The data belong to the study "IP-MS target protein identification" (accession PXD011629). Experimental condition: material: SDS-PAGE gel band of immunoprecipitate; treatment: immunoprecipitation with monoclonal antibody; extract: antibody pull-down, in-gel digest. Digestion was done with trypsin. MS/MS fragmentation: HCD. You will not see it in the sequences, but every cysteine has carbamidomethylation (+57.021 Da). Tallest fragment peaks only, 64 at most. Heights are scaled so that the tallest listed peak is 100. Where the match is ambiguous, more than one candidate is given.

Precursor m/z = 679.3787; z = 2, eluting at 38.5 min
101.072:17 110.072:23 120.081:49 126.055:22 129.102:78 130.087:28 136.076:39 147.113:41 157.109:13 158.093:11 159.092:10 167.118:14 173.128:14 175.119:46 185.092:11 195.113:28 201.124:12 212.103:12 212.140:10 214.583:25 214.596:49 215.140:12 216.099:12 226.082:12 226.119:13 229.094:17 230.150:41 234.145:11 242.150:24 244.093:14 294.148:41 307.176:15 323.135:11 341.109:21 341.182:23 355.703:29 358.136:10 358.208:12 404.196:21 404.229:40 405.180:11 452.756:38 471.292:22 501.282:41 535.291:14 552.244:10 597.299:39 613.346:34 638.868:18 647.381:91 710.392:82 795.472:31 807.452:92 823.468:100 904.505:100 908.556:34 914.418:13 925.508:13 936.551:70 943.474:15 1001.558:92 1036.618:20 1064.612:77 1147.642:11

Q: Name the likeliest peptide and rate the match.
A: RPVEDLILQM(ox)K
Reliability: 0.99

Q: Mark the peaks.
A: 101.072 (immonium Q) | 129.102 (y1-H2O) | 130.087 (y1-NH3) | 147.113 (y1) | 230.150 (y2-CH4SO) | 294.148 (y2) | 358.208 (y3-CH4SO) | 404.196 (y3-H2O) | 405.180 (y3-NH3) | 471.292 (y4-CH4SO) | 535.291 (y4) | 597.299 (b5) | 647.381 (precursor-CH4SO++) | 795.472 (a7) | 823.468 (b7) | 908.556 (a8) | 936.551 (b8) | 1036.618 (a9) | 1064.612 (b9) | 1147.642 (b10-CH4SO)
Probably mixed in: GGNEPPPPPPPFR/2 at m/z 679.85, with 175.119 (y1) | 229.094 (b3) | 358.136 (b4) | 552.244 (b6) | 613.346 (y5) | 807.452 (y7) | 904.505 (y8) | 1001.558 (y9)